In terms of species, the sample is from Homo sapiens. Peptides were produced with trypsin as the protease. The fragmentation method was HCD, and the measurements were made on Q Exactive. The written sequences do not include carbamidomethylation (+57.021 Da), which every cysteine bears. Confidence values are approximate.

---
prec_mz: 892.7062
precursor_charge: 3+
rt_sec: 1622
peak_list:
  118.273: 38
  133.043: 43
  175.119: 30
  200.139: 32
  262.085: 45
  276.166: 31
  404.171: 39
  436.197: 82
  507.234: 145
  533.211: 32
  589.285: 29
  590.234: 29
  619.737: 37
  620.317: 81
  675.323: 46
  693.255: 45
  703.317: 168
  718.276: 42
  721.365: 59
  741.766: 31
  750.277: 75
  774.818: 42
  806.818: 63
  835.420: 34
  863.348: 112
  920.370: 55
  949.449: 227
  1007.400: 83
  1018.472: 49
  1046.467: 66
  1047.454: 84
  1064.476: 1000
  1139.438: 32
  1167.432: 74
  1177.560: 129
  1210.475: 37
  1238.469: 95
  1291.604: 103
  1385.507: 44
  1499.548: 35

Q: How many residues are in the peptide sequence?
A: Residue count: 24.

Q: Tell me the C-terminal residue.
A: R, that is, arginine.

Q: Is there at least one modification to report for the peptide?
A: Yes, list oxidation on M12 and deamidation on N15.

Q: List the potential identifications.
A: SCREGICGSCAM[Oxidation]NIN[Deamidated]GGNTLACTR
Certainty: very strong

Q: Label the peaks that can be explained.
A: 133.043 = C(cam) immonium, 175.119 = y1, 262.085 = int. M[Oxidation]N, 276.166 = y2, 404.171 = b3, 436.197 = y3, 507.234 = y4, 533.211 = b4, 589.285 = y11++, 590.234 = b5, 619.737 = b11++, 620.317 = y5, 675.323 = a6, 693.255 = b12++, 703.317 = b6, 721.365 = y6, 741.766 = b13-NH3++, 750.277 = b13++, 806.818 = b14++, 863.348 = b7, 920.370 = b8, 949.449 = y9, 1007.400 = b9, 1046.467 = y10-H2O, 1047.454 = y10-NH3, 1064.476 = y10, 1139.438 = a10, 1167.432 = b10, 1177.560 = y11, 1210.475 = a11, 1238.469 = b11, 1291.604 = y12, 1385.507 = b12, 1499.548 = b13